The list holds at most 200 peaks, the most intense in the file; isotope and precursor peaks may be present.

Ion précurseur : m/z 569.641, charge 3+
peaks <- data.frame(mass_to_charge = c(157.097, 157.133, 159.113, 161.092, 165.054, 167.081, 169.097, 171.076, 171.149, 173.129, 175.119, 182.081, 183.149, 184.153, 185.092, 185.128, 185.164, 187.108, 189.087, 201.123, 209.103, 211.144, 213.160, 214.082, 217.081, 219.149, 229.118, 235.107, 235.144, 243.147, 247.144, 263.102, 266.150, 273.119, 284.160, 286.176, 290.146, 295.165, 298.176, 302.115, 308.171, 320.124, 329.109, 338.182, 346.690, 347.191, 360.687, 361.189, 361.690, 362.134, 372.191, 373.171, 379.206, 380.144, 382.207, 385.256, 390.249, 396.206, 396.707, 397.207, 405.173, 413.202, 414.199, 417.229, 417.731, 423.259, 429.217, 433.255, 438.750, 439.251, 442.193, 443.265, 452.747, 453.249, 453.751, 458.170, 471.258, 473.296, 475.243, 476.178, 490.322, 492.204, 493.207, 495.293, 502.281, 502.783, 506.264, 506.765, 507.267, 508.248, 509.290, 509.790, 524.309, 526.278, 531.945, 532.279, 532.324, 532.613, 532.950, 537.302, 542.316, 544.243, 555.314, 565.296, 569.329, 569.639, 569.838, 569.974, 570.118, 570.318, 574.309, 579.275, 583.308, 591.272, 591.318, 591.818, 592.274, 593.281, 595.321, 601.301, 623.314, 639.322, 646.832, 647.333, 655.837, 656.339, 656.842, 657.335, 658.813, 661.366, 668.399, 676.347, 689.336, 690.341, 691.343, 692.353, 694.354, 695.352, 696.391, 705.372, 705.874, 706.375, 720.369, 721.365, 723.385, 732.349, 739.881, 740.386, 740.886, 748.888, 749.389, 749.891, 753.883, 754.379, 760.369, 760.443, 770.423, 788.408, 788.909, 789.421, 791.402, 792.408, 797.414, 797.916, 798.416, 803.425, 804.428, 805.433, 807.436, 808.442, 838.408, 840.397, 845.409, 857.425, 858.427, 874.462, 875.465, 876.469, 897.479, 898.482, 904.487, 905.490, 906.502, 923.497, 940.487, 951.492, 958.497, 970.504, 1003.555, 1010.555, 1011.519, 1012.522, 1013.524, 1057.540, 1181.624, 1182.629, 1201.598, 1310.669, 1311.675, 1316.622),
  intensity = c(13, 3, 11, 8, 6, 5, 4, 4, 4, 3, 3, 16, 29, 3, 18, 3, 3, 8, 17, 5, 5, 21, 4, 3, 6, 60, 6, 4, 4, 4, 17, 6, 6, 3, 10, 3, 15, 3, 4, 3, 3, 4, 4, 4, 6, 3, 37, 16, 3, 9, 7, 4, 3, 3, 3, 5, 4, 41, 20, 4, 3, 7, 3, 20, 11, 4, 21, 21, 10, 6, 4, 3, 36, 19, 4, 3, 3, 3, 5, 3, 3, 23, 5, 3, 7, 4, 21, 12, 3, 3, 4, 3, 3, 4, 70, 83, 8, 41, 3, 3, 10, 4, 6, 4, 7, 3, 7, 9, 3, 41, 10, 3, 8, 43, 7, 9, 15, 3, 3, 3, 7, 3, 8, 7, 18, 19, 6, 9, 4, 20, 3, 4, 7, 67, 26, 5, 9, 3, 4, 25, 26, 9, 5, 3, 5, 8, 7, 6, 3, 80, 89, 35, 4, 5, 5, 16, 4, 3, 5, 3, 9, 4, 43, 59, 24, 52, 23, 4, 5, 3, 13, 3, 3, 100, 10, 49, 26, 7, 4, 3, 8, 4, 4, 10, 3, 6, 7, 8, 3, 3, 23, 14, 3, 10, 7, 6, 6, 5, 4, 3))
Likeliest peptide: LPSVEGLHAIVVSDRD
ID confidence: 99%
Elemental formula: C74H123N21O25
Calculated mass: 1705.8999 Da
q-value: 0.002
Source protein: Ragulator complex protein LAMTOR3 (LAMTOR3, Q9UHA4)
Residues: 13-28
Order taken from the database: R15-D16
Peak annotations:
157.097  int PS-CO
157.133  int AI-CO
159.113  int SV-CO
167.081  int PS-H2O
169.097  int SV-H2O
183.149  a2
184.153  a2 iso1
185.092  int PS
185.128  int AI
185.164  int IV-CO
187.108  int SV
201.123  int VE-CO
209.103  int HA
211.144  b2
213.160  int IV
229.118  int VE
266.150  int PSV-H2O
273.119  y2-NH3
284.160  int PSV
286.176  int VVS
290.146  y2
298.176  b3
308.171  int GLH
373.171  int SVEG
379.206  int GLHA
405.173  y3
413.202  int PSVE
417.229  b8 2+
417.731  b8 2+ iso1
429.217  y8-NH3 2+
452.747  b9 2+
453.249  b9 2+ iso1
453.751  b9 2+ iso2
492.204  y4
493.207  y4 iso1
506.264  y9 2+
506.765  y9 2+ iso1
507.267  y9 2+ iso2
509.290  b10 2+
509.790  b10 2+ iso1
531.945  y15 3+
532.279  y15 3+ iso1
532.613  y15 3+ iso2
532.950  y15 3+ iso3
555.314  a6
565.296  b6-H2O
569.639  precursor 3+
583.308  b6
591.272  y5
591.318  y11 2+
591.818  y11 2+ iso1
592.274  y5 iso1
593.281  y5 iso2
646.832  y12-H2O 2+
647.333  y12-H2O 2+ iso1
655.837  y12 2+
656.339  y12 2+ iso1
656.842  y12 2+ iso2
668.399  a7
690.341  y6
691.343  y6 iso1
692.353  y6 iso2
696.391  b7
705.372  y13 2+
705.874  y13 2+ iso1
706.375  y13 2+ iso2
739.881  y14-H2O 2+
740.386  y14-H2O 2+ iso1
740.886  y14-H2O 2+ iso2
748.888  y14 2+
749.389  y14 2+ iso1
749.891  y14 2+ iso2
788.408  y15-H2O 2+
788.909  y15-H2O 2+ iso1
797.414  y15 2+
797.916  y15 2+ iso1
798.416  y15 2+ iso2
803.425  y7
804.428  y7 iso1
805.433  y7 iso2
874.462  y8
875.465  y8 iso1
876.469  y8 iso2
904.487  b9
905.490  b9 iso1
1011.519  y9
1012.522  y9 iso1
1013.524  y9 iso2
1181.624  y11
1182.629  y11 iso1
1310.669  y12
1311.675  y12 iso1
Probably co-isolated: STIDWNKLY [z=2] - y1 182.081, b2 189.087, y2 295.165, y3 423.259, y4 537.302, y5 723.385, y6 838.408, b7 845.409, y7 951.492, b8 958.497

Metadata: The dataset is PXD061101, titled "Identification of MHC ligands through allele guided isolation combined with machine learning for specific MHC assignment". The sample was sourced from Homo sapiens. Recorded for this sample: strain: LP-1; material: cell line MHC class I immunopeptides; extract: 50% acetonitrile C18 elution. No protease was added before measurement. Mass spectrometer: Q Exactive. Fragmentation method: HCD.